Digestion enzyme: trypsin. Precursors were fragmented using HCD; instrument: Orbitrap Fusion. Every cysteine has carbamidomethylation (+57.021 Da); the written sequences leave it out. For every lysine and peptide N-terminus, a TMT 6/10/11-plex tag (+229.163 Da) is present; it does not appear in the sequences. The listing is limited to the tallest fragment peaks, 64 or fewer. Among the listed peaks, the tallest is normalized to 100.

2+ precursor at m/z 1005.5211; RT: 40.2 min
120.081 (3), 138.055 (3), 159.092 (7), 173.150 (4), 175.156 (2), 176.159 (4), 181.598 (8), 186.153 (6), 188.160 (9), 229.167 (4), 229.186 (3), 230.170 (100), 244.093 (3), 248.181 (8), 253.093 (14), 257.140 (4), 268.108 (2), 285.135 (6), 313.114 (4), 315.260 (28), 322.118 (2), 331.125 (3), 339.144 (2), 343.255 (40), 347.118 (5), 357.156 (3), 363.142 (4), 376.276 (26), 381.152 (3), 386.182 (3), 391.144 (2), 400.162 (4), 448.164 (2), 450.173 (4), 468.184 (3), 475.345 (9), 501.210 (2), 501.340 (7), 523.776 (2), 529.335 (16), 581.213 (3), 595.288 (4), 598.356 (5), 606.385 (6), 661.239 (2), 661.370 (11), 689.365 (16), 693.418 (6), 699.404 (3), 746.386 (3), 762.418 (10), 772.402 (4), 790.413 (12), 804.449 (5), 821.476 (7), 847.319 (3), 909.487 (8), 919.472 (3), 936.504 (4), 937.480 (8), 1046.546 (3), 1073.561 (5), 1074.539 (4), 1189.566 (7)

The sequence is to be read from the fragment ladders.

The precursor m/z of 1005.5211 at charge 2+ translates to a neutral mass of 2009.028 Da.

y series, read from the C-terminus, beginning at water plus a proton (19.018):
y1 376.276: +357.258 = K(+229.16)
y2 475.345: +99.069 = V
y3 606.385: +131.040 = M
y4 693.418: +87.033 = S
y5 821.476: +128.058 = Q
y6 936.504: +115.028 = D
y7 1073.561: +137.057 = H
Final y -> MH+: 936.47 = a gap (residues unknown)

b series read N-terminus first; origin at a proton (1.007):
b1 343.255: +342.248 = L/I with the terminal +229.16
b2 529.335: +186.080 = W
b3 689.365: +160.030 = C(+57.02)
b4 790.413: +101.048 = T
b5 937.480: +147.067 = F
b6 1074.539: +137.059 = H
b7 1189.566: +115.027 = D

Matched peptide: LWCTFHDQSMVK. Calculated mass: 2009.027 Da. These steps cannot tell L from I.

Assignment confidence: 0.99
Explained peaks: imm(F) 120.081, imm(W) 159.092, whole tag 230.170, internal-DQ 244.093, internal-HD 253.093, internal-FH-CO 257.140, internal-FH 285.135, internal-DQS-H2O 313.114, a1 315.260, internal-DQS 331.125, b1 343.255, internal-WC 347.118, y1 376.276, internal-HDQ 381.152, internal-TFH 386.182, internal-FHD 400.162, internal-WCT 448.164, internal-HDQS 468.184, y2 475.345, internal-TFHD 501.210, a2 501.340, b2 529.335, b7^2 595.288, y3 606.385, a3 661.370, b3 689.365, y4 693.418, a4 762.418, b4-H2O 772.402, b4 790.413, y5-NH3 804.449, y5 821.476, a5 909.487, b5-H2O 919.472, y6 936.504, b5 937.480, a6 1046.546, y7 1073.561, b6 1074.539, b7 1189.566